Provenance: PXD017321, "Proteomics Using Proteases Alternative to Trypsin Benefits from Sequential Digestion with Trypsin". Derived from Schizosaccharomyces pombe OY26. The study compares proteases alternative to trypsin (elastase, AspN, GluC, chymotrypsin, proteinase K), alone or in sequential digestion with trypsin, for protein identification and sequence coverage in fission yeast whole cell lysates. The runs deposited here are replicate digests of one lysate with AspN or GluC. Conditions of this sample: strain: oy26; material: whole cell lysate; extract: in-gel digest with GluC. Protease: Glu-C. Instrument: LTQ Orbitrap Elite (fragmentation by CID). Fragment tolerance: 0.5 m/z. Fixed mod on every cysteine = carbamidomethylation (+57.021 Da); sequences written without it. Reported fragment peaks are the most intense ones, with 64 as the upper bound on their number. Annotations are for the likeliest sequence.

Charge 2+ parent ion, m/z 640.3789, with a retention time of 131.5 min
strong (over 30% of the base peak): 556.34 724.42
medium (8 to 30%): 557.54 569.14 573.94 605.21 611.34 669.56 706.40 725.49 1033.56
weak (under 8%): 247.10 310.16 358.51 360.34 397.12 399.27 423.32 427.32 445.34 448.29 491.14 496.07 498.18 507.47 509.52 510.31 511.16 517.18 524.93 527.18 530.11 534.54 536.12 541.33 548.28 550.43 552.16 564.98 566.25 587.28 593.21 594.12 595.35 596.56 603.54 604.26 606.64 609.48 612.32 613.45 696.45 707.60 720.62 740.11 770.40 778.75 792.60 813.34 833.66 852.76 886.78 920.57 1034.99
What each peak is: 247.10 y(2) +ID; 556.34 y(5) +PVI; 669.56 y(6) +I; 770.40 y(7) +T; 510.31 b(5); 611.34 b(6) +T; 724.42 b(7) +I; 920.57 b(9) +PV; 1033.56 b(10) +I; 706.40 b(7)-H2O; 696.45 a(7); 511.16 b(5) isotope; 557.54 y(5) isotope; 612.32 b(6) isotope; 707.60 b(7)-H2O isotope; 725.49 b(7) isotope
Sequence: AELPVTIPVIID
Estimated confidence: 90%
Runners-up: nothing close
PTMs: none; Molecular formula: C60H102N12O18; Calculated mass: 1278.7435 Da; Error: -0.2 ppm; Explained intensity: 67%; Cleavages seen: 5 of 11; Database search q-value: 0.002; Protein: Probable delta-1-pyrroline-5-carboxylate dehydrogenase (SPBC24C6.04, O74766); Species: Schizosaccharomyces pombe; Neutral mass: 1278.743 Da; Specificity: one end was not made by the enzyme; Order not shown by the fragments: A1-V5, P8-V9, I11-D12